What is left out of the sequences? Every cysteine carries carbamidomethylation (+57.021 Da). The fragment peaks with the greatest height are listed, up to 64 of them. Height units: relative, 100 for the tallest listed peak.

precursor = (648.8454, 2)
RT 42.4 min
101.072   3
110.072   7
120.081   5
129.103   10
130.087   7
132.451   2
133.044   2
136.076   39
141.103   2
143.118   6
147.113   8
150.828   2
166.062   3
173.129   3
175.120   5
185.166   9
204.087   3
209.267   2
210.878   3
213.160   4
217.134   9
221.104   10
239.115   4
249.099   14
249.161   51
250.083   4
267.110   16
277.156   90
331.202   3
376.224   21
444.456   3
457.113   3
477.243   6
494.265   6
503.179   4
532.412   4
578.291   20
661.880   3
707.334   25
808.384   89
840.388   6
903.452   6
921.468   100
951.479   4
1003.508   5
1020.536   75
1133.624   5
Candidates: {"YLVLTETSQSR": 0.99}
Elemental formula: C56H93N15O20
Monoisotopic mass: 1295.6721 Da
Explained intensity: 77%
Backbone bonds with an ion: 8 of 10
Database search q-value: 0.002
Neutral mass: 1295.676 Da
Peak annotations:
101.072   3 "immonium Q"
110.072   7 "none"
120.081   5 "none"
129.103   10 "none"
130.087   7 "none"
132.451   2 "none"
133.044   2 "none"
136.076   39 "immonium Y"
141.103   2 "none"
143.118   6 "none"
147.113   8 "none"
150.828   2 "none"
166.062   3 "none"
173.129   3 "none"
175.120   5 "y1"
185.166   9 "internal-LV-CO"
204.087   3 "none"
209.267   2 "none"
210.878   3 "none"
213.160   4 "internal-LV"
217.134   9 "none"
221.104   10 "none"
239.115   4 "none"
249.099   14 "none"
249.161   51 "a2"
250.083   4 "none"
267.110   16 "none"
277.156   90 "b2"
331.202   3 "none"
376.224   21 "b3"
444.456   3 "none"
457.113   3 "none"
477.243   6 "y4"
494.265   6 "none"
503.179   4 "none"
532.412   4 "none"
578.291   20 "y5"
661.880   3 "none"
707.334   25 "y6"
808.384   89 "y7"
840.388   6 "none"
903.452   6 "y8-H2O"
921.468   100 "y8"
951.479   4 "none"
1003.508   5 "y9-NH3"
1020.536   75 "y9"
1133.624   5 "y10"

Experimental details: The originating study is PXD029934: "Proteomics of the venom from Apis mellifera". Species: Apis mellifera. Experimental condition: material: crude venom. Proteins were subjected to digestion with trypsin. The instrument used was Q Exactive HF-X.